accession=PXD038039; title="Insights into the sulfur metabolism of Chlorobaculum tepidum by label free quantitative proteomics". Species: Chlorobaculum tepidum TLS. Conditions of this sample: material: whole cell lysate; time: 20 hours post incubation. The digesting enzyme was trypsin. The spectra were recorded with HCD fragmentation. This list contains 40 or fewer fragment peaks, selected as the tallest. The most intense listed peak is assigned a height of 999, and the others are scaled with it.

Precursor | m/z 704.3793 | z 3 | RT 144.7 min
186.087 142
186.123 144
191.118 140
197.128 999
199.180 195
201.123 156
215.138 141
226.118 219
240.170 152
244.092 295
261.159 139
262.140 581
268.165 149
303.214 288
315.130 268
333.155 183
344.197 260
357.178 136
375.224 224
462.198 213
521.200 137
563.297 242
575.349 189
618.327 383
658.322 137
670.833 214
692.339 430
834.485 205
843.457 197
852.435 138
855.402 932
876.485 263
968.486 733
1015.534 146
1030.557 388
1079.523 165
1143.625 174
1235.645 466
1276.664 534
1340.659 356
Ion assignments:
ion	m/z
int(PGI)	268.165
y2	303.214
y4	563.297
b5	575.349
y10^2	618.327
y5	692.339
y6	855.402
b8	876.485
y7	968.486
b10	1030.557
y10	1235.645
Top candidate: KSFIVATEPGILYEMEKR (very likely)
Formula: C96H155N23O28S; Precursor mass error: +1.3 ppm; Cleavages seen: 8 of 17; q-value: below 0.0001; Source protein: Quinolinate synthase (nadA, Q8KEW2); Protein positions: 241-258; Neutral mass: 2110.116 Da; Order taken from the database: K1-V5, A6-E8, P9-G10, M15-E16, K17-R18